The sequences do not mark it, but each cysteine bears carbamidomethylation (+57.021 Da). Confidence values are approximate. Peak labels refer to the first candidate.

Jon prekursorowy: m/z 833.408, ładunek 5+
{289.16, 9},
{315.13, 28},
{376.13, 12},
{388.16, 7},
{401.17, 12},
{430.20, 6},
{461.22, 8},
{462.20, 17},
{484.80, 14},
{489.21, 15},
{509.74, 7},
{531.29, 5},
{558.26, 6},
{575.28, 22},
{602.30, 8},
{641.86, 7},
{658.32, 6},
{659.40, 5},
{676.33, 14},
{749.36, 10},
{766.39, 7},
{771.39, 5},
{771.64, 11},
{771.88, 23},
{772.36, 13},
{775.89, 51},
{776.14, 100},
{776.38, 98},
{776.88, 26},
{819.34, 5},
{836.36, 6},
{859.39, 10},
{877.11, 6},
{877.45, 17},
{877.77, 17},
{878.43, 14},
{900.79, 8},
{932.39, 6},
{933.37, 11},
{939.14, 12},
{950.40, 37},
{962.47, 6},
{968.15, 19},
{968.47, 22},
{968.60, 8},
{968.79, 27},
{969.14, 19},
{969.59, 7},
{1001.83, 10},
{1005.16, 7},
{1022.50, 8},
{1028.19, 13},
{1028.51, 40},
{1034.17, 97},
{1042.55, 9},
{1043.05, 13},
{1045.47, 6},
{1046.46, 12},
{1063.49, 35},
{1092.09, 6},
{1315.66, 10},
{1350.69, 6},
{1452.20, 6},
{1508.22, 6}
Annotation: 289.16 [y2]; 531.29 [y4]; 484.80 [y8++]; 641.86 [y11++]; 1042.55 [y18++]; 1092.09 [y19++]; 877.11 [y23+++]; 1350.69 [y24++]; 900.79 [y24+++]; 315.13 [b3]; 462.20 [b4]; 575.28 [b5]; 676.33 [b6]; 836.36 [b7]; 950.40 [b8]; 1063.49 [b9]; 558.26 [b5-NH3]; 658.32 [b6-H2O]; 819.34 [b7-NH3]; 932.39 [b8-H2O]; 933.37 [b8-NH3]; 1045.47 [b9-H2O]; 1046.46 [b9-NH3]; 376.13 [internal TCN]; 388.16 [internal CNI]; 489.21 [internal LTCN]; 1043.05 [y18++ isotope]
Peptide call: NAEFLTCNIPTSNASNNMVTTEKVENGQEPVIKLENR isolated at M+1, 25% or NAEFLTCNIPTSN[+0.9840]ASNNMVTTEKVENGQEPVIKLENR, 20% or NAEFLTCNIPTSNASN[+0.9840]NMVTTEKVENGQEPVIKLENR, 15% or NAEFLTCNIPTSNASNN[+0.9840]MVTTEKVENGQEPVIKLENR, 10%
Precursor neutral mass: 4162.004 Da (M+1 peak)

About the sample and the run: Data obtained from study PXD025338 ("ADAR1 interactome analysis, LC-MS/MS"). Taxon: Homo sapiens. Experimental condition: strain: HEK-293T; material: cells. Digested with trypsin. Mass spectrometer: Q Exactive. Fragmentation method: HCD.